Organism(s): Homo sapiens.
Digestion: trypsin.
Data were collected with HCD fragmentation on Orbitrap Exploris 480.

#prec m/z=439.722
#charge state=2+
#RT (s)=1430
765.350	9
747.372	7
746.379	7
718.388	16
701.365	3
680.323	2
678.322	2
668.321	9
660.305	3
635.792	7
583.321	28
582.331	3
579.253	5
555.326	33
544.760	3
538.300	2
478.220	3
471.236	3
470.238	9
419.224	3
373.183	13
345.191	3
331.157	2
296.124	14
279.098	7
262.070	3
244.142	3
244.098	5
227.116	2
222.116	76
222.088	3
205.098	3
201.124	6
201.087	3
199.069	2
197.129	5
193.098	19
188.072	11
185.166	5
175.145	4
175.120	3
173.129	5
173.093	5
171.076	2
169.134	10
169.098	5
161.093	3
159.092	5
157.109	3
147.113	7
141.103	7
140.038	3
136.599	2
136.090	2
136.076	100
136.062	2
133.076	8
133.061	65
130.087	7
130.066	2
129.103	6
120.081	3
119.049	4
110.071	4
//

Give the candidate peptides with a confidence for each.
1. RSEPIYN, probability 0.95

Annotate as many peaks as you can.
y1+ at 133.061 | y2+ at 296.124 | b2+ at 244.142 | b3+ at 373.183 | b4+ at 470.238 | b5+ at 583.321 | b6+ at 746.379 | y2-NH3+ at 279.098 | b2-NH3+ at 227.116 | a3+ at 345.191 | a5+ at 555.326 | a6+ at 718.388 | imm. Y at 136.076

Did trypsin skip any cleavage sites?
Cleavage did not occur after R1; the total is 1.

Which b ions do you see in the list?
b2, b3, b4, b5 and b6.

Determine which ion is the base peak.
The ion imm. Y gives the peak at m/z 136.076; it corresponds to the immonium ion of tyrosine.

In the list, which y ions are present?
y1 and y2.